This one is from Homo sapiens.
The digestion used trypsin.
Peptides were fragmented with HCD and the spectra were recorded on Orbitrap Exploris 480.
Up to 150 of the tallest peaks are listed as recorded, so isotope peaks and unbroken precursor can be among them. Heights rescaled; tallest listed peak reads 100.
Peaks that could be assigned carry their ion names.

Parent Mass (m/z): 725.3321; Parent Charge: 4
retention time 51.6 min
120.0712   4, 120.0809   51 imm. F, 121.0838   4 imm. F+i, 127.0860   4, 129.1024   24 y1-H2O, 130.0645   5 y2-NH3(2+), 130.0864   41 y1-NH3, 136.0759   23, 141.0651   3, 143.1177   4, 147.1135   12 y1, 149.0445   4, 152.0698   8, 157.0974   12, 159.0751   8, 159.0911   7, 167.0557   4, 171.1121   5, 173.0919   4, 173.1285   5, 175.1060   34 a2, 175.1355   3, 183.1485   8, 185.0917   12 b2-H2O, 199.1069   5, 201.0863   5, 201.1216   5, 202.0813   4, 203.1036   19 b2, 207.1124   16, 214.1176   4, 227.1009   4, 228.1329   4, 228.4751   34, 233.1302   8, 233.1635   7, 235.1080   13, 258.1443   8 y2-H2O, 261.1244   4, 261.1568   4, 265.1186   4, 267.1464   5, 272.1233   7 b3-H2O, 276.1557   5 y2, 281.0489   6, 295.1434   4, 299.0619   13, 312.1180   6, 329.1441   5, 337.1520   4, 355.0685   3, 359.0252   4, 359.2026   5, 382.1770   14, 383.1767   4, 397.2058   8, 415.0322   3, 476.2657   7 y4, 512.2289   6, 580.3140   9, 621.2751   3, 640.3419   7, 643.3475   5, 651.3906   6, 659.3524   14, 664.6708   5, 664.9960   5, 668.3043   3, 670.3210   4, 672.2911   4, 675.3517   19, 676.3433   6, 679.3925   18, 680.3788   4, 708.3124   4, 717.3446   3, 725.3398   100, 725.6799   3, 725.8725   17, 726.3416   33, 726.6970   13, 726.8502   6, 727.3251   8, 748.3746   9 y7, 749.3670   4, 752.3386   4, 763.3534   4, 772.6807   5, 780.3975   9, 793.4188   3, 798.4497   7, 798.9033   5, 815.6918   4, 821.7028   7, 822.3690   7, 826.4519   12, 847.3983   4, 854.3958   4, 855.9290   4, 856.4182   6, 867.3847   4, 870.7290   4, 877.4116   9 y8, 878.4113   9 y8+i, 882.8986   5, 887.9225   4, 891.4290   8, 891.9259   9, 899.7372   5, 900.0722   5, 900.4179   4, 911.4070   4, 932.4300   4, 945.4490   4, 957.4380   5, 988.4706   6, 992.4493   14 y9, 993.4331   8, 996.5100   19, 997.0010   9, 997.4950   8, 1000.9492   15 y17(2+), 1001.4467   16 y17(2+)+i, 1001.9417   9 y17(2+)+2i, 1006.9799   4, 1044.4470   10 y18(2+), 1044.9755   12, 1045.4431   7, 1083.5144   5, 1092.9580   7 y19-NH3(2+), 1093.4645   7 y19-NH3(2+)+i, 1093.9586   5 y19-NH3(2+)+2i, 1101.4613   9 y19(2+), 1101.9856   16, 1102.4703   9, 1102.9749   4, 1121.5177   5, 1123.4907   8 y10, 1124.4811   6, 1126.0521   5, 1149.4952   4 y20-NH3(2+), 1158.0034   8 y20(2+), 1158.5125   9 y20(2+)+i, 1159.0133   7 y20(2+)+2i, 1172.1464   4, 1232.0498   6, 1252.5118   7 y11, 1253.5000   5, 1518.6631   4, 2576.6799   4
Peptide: TTSFFLNSPEKEHQEMDEGSQSLEK, 0.99
Elemental formula: C123H188N32O47S
Intensity explained: 30%
Bond coverage: 13 of 24
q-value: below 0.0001
From protein: Protein ELYS (AHCTF1, Q8WYP5)
Location: 1276-1300
Observed mass: 2897.299 Da
Residues the ladder does not order: S3-F5, P9-Q14, G19-Q21, S22-L23